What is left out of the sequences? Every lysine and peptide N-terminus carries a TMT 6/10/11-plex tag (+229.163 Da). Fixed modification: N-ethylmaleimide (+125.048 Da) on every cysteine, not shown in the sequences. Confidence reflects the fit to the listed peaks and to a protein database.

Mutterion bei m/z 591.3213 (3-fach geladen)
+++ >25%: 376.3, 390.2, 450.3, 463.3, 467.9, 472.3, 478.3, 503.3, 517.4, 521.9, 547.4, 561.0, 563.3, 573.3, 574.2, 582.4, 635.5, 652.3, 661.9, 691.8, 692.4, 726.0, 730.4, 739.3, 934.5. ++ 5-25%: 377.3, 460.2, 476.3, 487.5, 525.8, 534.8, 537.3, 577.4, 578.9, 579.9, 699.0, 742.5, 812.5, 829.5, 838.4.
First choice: YSLVLEVSDSGAFR (90%)
Elemental formula: C77[13C]4H127N18[15N]O25; Theoretical neutral mass: 1770.9355 Da; Matched intensity: 33%; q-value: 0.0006; Protein's organism: Mus musculus; Observed mass: 1770.942 Da
Peak identities: 450.3 = y4; 517.4 = b7²⁺; 537.3 = y5; 561.0 = b8²⁺; 652.3 = y6; 661.9 = b10²⁺; 692.4 = b4; 726.0 = b12²⁺; 739.3 = y7; 838.4 = y8; 934.5 = b6

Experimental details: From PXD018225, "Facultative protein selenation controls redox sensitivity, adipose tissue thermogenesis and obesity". The sample analysed here came from Mus musculus. Tissue homogenized with TCEP and iodoacetamide or NEM alkylation, LysC/trypsin digestion, C18 SPE; nanoLC C18 180 min gradient, data-dependent MS/MS on Orbitrap (Fusion/Velos), some experiments with TMT SPS-MS3 quantitation. Proteolysis was carried out with trypsin. Which instrument and fragmentation? LTQ Orbitrap Velos and CID. Fragments were measured at unit resolution, so match them within 0.5 m/z.